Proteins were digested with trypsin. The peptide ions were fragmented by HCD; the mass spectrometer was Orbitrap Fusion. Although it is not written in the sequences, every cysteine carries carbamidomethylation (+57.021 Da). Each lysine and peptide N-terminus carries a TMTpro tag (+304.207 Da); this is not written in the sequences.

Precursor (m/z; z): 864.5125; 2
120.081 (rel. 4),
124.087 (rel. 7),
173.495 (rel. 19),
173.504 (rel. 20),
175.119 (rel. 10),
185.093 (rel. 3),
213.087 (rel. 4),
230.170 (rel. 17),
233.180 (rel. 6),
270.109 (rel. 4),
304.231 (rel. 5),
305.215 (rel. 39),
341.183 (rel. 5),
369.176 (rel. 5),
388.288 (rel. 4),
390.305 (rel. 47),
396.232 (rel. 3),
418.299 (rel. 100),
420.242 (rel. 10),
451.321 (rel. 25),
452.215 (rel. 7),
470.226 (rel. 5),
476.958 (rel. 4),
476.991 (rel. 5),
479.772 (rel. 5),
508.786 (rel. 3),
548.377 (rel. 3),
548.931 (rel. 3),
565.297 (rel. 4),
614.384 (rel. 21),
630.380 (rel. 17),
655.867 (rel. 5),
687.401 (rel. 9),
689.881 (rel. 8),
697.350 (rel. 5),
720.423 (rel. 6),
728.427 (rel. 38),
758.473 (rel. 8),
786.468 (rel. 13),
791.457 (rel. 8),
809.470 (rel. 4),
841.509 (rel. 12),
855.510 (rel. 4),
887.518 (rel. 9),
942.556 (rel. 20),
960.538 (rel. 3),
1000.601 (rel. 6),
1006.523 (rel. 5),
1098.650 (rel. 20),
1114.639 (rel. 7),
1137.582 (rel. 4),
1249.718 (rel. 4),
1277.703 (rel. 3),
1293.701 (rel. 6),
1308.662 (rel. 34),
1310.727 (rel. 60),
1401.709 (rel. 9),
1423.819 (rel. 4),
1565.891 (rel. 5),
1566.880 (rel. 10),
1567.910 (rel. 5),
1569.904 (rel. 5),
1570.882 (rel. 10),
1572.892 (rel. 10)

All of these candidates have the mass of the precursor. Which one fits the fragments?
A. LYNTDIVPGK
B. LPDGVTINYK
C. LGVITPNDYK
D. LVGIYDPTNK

B fits best.

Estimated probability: 99%
Assigned peaks:
185.09 → int PD-CO
213.09 → int PD
270.11 → int PDG
305.22 → cleaved tag
369.18 → int PDGV
390.31 → a(1)
418.30 → b(1)
451.32 → y(1)
470.23 → int PDGVT
614.38 → y(2)
630.38 → b(3)
655.87 → y(9)^2
687.40 → b(4)
728.43 → y(3)
758.47 → a(5)
786.47 → b(5)
841.51 → y(4)
855.51 → precursor-H2O^2
887.52 → b(6)
942.56 → y(5)
1000.60 → b(7)
1098.65 → y(7)
1114.64 → b(8)
1249.72 → a(9)
1277.70 → b(9)
1293.70 → y(9)-NH3
1310.73 → y(9)